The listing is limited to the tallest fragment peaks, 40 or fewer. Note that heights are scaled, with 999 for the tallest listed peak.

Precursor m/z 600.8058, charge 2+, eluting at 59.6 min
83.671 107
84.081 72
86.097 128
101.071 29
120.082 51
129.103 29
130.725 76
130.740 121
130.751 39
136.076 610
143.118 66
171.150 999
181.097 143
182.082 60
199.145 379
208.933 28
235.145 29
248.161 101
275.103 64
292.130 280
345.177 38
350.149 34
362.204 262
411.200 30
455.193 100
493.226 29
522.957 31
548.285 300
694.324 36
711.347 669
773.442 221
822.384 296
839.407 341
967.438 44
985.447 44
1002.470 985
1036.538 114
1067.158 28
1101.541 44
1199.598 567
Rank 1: VVYQYWNTK
Posterior probability: 99%
Competing matches: none in contention
PTMs: none | Molecular formula: C58H81N13O15 | Mass error: -0.4 ppm | Explained intensity: 75% | Bonds covered: 7 of 8 | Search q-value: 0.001 | Protein: ER membrane protein complex subunit 1 (EMC1, Q8N766) | Location: 791-799 | Organism: Homo sapiens | Neutral mass: 1199.597 Da | Residues whose order the peaks leave open: T8-K9
Interpreted peaks:
83.671 107 ?
84.081 72 imm K-NH3
86.097 128 ?
101.071 29 imm Q
120.082 51 ?
129.103 29 y1-H2O
130.725 76 ?
130.740 121 ?
130.751 39 ?
136.076 610 imm Y
143.118 66 ?
171.150 999 a2
181.097 143 ?
182.082 60 ?
199.145 379 b2
208.933 28 ?
235.145 29 ?
248.161 101 y2
275.103 64 ?
292.130 280 int. YQ
345.177 38 y3-NH3
350.149 34 int. YW
362.204 262 b3
411.200 30 y6-H2O++
455.193 100 int. YQY
493.226 29 y7-NH3++
522.957 31 ?
548.285 300 y4
694.324 36 y5-NH3
711.347 669 y5
773.442 221 ?
822.384 296 b6-NH3
839.407 341 b6
967.438 44 ?
985.447 44 y7-NH3
1002.470 985 y7
1036.538 114 ?
1067.158 28 ?
1101.541 44 y8
1199.598 567 ?

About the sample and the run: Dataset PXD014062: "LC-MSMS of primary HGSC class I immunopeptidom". Sample origin: Homo sapiens. Recorded for this sample: material: ovarian tumor tissue; clinical group: high-grade serous ovarian carcinoma; extract: MHC class I immunoprecipitated peptides (W6/32). No enzymatic digestion preceded the measurement of these peptides. Spectra from Q Exactive HF.